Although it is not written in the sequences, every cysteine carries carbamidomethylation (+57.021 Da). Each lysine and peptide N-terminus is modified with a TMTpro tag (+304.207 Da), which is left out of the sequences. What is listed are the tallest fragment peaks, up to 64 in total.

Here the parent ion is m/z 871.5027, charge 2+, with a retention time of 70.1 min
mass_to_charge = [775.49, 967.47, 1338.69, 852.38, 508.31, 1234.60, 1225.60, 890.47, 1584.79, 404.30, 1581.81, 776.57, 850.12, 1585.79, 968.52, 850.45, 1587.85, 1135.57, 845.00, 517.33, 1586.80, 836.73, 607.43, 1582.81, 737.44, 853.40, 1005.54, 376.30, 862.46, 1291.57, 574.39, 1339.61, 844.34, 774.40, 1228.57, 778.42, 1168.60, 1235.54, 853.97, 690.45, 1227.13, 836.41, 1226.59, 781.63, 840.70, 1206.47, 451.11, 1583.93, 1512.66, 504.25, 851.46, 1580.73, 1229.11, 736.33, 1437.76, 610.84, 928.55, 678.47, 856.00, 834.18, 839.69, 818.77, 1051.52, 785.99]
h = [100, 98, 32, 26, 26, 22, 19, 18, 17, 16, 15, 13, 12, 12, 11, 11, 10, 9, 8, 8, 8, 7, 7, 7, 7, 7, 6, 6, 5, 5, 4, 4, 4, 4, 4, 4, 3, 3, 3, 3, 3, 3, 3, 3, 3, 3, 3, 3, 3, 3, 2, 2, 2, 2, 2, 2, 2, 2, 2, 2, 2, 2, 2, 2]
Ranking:
1. VLGYDDPAVGK, 0.99
Modifications: only the fixed ones; Precursor mass error: +0.1 ppm; Explained intensity: 72%; Cleavages seen: 10 of 10; Taxon: Streptomyces formicae; Observed mass: 1740.991 Da
Identified fragments: 508.31 y2, 607.43 y3, 678.47 y4, 775.49 y5, 890.47 y6, 1005.54 y7, 1168.60 y8, 1225.60 y9, 1338.69 y10, 404.30 b1, 517.33 b2, 574.39 b3, 737.44 b4, 852.38 b5, 967.47 b6, 1135.57 b8, 1234.60 b9, 1291.57 b10, 376.30 a1, 862.46 p-H2O++, 776.57 y5 isotope, 853.40 b5 isotope, 968.52 b6 isotope, 1226.59 y9 isotope, 1235.54 b9 isotope, 1339.61 y10 isotope

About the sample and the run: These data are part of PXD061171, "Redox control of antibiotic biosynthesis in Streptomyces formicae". The sample is from Streptomyces formicae. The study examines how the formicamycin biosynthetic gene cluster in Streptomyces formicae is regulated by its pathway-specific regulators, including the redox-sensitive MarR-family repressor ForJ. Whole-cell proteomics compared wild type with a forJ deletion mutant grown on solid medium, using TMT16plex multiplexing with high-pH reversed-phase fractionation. Sample details: material: whole-cell biomass; medium: SFM agar; time: 5 days growth. The digestion used trypsin. MS instrument: Orbitrap Eclipse | fragmentation: CID. Fragment masses are of low resolution, good to about 0.5 m/z.